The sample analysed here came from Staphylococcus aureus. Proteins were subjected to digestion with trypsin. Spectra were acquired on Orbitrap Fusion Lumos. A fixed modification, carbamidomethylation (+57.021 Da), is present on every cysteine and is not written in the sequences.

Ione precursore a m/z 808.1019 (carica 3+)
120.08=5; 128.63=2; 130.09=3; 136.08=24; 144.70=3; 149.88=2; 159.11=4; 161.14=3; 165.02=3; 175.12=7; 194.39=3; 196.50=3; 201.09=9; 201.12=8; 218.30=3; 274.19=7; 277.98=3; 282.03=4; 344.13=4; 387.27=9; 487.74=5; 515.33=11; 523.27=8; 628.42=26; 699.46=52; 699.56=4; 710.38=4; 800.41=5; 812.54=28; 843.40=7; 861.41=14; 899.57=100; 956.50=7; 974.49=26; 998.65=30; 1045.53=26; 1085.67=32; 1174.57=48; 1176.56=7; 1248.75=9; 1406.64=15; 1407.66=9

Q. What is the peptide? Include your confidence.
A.
1. VPSYSPETIAEYSVSIALQLVR, 99%

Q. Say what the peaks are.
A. 136.08 immonium Y, 175.12 y1, 201.09 internal AE, 201.12 internal SI, 274.19 y2, 387.27 y3, 515.33 y4, 628.42 y5, 699.46 y6, 812.54 y7, 843.40 b8-H2O, 861.41 b8, 899.57 y8, 956.50 b9-H2O, 974.49 b9, 998.65 y9, 1045.53 b10, 1085.67 y10, 1174.57 b11, 1248.75 y11, 1406.64 b13-H2O

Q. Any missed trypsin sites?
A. None present.